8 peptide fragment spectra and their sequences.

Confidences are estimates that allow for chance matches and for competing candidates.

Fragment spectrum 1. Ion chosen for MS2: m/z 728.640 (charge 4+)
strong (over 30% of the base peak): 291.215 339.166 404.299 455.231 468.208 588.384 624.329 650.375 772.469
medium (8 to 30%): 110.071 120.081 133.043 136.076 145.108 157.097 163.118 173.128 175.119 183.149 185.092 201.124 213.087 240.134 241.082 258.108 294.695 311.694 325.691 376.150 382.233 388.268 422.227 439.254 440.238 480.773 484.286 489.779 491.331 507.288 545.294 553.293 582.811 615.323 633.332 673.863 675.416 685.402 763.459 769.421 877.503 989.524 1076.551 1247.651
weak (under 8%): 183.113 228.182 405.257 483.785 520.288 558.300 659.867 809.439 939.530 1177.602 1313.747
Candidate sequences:
1. (+144.10)-AHSPILNTEGTVIGTVTSGC(+57.02)PSPSLK(+144.10) (confident, 99%)
Assignments: [(110.071, "Imm-H"), (133.043, "Imm-C(cam)"), (145.108, "whole tag"), (157.097, "int(SP-CO)"), (173.128, "int(TV-CO)"), (183.113, "int(TV-H2O)"), (185.092, "int(SP)"), (201.124, "int(TV)"), (291.215, "y1"), (294.695, "y4++"), (325.691, "b5++"), (382.233, "b6++"), (404.299, "y2"), (422.227, "b3-H2O"), (439.254, "b7++"), (440.238, "b3"), (480.773, "b8-H2O++"), (489.779, "b8++"), (491.331, "y3"), (545.294, "b9-H2O++"), (582.811, "b10++"), (588.384, "y4"), (624.329, "b11-H2O++"), (633.332, "b11++"), (650.375, "b5"), (673.863, "b12-H2O++"), (675.416, "y5"), (763.459, "b6"), (772.469, "y6"), (809.439, "b15-H2O++"), (877.503, "b7"), (989.524, "y8"), (1076.551, "y9"), (1177.602, "y10"), (1247.651, "b11-H2O")]

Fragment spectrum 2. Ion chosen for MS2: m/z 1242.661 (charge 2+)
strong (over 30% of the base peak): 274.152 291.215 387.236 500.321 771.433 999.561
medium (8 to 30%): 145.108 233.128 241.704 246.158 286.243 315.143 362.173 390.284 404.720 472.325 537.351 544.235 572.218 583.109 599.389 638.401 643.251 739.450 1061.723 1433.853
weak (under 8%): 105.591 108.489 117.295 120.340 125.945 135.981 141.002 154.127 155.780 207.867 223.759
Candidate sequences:
1. (+144.10)-EILVGDVGQTVDDPYTTFVK(+144.10) (confident, 99%)
Assignments: [(145.108, "whole tag"), (246.158, "a1"), (274.152, "b1"), (291.215, "y1"), (362.173, "int(PYT)"), (387.236, "b2"), (390.284, "y2"), (472.325, "a3"), (500.321, "b3"), (537.351, "y3"), (599.389, "b4"), (638.401, "y4"), (739.450, "y5"), (771.433, "b6"), (999.561, "y7")]

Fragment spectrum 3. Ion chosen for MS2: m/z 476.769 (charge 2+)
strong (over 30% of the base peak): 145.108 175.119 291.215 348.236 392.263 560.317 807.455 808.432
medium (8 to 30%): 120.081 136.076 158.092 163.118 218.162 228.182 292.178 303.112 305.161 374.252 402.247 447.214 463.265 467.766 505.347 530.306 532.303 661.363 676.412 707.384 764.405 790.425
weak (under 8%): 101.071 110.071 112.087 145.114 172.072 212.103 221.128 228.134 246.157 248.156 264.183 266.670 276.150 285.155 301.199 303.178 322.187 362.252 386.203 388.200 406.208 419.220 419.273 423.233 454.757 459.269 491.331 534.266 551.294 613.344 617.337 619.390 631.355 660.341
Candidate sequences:
1. (+144.10)-TGVQTFR (confident, 99%)
Assignments: [(101.071, "Imm-Q"), (112.087, "Imm-R-NH3"), (120.081, "Imm-F"), (145.108, "whole tag"), (158.092, "y1-NH3"), (175.119, "y1"), (218.162, "a1"), (246.157, "b1"), (276.150, "y4++"), (285.155, "int(GVQ)"), (303.178, "b2"), (305.161, "y2-NH3"), (322.187, "y2"), (374.252, "a3"), (386.203, "int(GVQT)"), (402.247, "b3"), (406.208, "y3-NH3"), (423.233, "y3"), (467.766, "p-H2O++"), (530.306, "b4"), (534.266, "y4-NH3"), (551.294, "y4"), (613.344, "b5-H2O"), (631.355, "b5"), (707.384, "y6")]

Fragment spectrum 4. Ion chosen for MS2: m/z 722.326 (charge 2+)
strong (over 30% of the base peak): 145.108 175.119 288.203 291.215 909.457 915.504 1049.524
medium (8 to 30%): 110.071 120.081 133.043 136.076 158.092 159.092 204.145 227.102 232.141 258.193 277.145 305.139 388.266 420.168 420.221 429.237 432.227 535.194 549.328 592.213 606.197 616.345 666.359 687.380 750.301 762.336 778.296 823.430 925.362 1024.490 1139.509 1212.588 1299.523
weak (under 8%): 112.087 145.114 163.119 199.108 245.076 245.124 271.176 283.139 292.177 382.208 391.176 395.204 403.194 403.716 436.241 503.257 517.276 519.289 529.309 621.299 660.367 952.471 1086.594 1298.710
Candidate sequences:
1. (+144.10)-C(+57.02)DDGWFVGTSR (confident, 99%)
Assignments: [(112.087, "Imm-R-NH3"), (120.081, "Imm-F"), (133.043, "Imm-C(cam)"), (145.108, "whole tag"), (158.092, "y1-NH3"), (159.092, "Imm-W"), (175.119, "y1"), (245.124, "y2-NH3"), (277.145, "a1"), (305.139, "b1"), (391.176, "int(GWF)"), (403.194, "y4-NH3"), (420.168, "b2"), (420.221, "y4"), (519.289, "y5"), (535.194, "b3"), (592.213, "b4"), (666.359, "y6"), (750.301, "a5"), (778.296, "b5"), (909.457, "y8"), (925.362, "b6"), (1024.490, "y9"), (1139.509, "y10")]

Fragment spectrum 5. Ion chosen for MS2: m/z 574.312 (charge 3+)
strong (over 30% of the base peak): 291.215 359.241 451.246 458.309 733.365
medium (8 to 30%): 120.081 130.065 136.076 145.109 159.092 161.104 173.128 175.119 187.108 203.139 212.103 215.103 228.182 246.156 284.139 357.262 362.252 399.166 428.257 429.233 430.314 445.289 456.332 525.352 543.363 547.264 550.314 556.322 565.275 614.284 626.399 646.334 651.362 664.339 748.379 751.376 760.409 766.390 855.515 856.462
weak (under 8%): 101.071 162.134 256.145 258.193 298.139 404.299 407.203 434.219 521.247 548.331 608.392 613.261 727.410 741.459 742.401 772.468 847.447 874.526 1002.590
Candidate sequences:
1. (+144.10)-TIVPWDVDTVC(+57.02)K(+144.10) (confident, 99%)
Assignments: [(145.109, "whole tag"), (159.092, "Imm-W"), (187.108, "int(DV-CO)"), (215.103, "int(DV)"), (246.156, "b1"), (256.145, "int(PW-CO)"), (284.139, "int(PW)"), (291.215, "y1"), (359.241, "b2"), (399.166, "int(PWD)"), (430.314, "a3"), (434.219, "y2-NH3"), (451.246, "y2"), (458.309, "b3"), (550.314, "y3"), (613.261, "int(PWDVD)"), (651.362, "y4"), (748.379, "y5-H2O"), (766.390, "y5"), (847.447, "y6-H2O"), (856.462, "b6")]

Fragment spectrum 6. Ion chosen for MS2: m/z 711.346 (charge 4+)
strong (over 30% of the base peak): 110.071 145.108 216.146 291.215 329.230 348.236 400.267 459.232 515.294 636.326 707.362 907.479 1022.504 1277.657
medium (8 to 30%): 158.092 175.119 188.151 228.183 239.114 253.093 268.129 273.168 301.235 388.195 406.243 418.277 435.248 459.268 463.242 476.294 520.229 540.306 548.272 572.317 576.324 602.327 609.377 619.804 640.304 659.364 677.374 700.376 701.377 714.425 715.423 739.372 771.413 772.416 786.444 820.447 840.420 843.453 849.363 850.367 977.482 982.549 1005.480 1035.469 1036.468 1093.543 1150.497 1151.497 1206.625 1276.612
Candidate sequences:
1. (+144.10)-GNFLTHHETGVAGANQSHTVYSQSR (fairly confident, 90%)
Assignments: [(110.071, "Imm-H"), (145.108, "whole tag"), (158.092, "y1-NH3"), (175.119, "y1"), (435.248, "a3"), (459.232, "y4-H2O"), (463.242, "b3"), (576.324, "b4"), (619.804, "b10++"), (640.304, "y5"), (659.364, "b5-H2O"), (677.374, "b5"), (739.372, "y6"), (840.420, "y7"), (977.482, "y8")]

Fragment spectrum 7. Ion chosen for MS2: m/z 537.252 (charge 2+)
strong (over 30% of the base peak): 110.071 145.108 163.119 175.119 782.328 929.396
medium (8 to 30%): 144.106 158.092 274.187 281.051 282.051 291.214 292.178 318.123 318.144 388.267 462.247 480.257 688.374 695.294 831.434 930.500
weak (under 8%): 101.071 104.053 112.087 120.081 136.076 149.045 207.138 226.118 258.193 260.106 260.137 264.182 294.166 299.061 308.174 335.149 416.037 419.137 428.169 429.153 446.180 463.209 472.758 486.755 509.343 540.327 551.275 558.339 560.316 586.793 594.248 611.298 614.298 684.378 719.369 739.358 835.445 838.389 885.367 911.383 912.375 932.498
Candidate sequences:
1. (+144.10)-FSTMQC(+57.02)R (confident, 99%)
Assignments: [(101.071, "Imm-Q"), (104.053, "Imm-M"), (112.087, "Imm-R-NH3"), (120.081, "Imm-F"), (145.108, "whole tag"), (158.092, "y1-NH3"), (175.119, "y1"), (264.182, "a1"), (292.178, "b1"), (318.123, "y2-NH3"), (335.149, "y2"), (446.180, "y3-NH3"), (462.247, "b3-H2O"), (463.209, "y3"), (480.257, "b3"), (594.248, "y4"), (611.298, "b4"), (695.294, "y5"), (739.358, "b5"), (782.328, "y6")]

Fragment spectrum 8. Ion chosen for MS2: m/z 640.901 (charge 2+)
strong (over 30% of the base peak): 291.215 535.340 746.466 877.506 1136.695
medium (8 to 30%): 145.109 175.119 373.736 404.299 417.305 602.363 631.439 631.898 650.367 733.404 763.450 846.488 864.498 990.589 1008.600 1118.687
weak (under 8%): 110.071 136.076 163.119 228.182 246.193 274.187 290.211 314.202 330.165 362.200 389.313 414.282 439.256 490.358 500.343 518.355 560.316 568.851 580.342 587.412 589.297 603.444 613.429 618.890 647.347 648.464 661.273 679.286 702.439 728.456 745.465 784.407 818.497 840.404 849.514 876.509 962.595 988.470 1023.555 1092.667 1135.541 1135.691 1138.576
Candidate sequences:
1. (+144.10)-K(+144.10)TLDMIK(+144.10) (confident, 99%)
Assignments: [(145.109, "whole tag"), (274.187, "y1-NH3"), (291.215, "y1"), (330.165, "int(TLD)"), (373.736, "b4++"), (389.313, "a1"), (404.299, "y2"), (417.305, "b1"), (439.256, "b5++"), (490.358, "a2"), (500.343, "b2-H2O"), (518.355, "b2"), (535.340, "y3"), (603.444, "a3"), (613.429, "b3-H2O"), (631.439, "b3"), (631.898, "p-H2O++"), (650.367, "y4"), (728.456, "b4-H2O"), (746.466, "b4"), (763.450, "y5"), (846.488, "y6-H2O"), (849.514, "a5"), (864.498, "y6"), (877.506, "b5"), (962.595, "a6"), (990.589, "b6")]

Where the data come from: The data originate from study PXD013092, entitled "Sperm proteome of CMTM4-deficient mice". The sample under study is from Mus musculus. The digesting enzyme was trypsin. The instrument in this experiment was Q Exactive.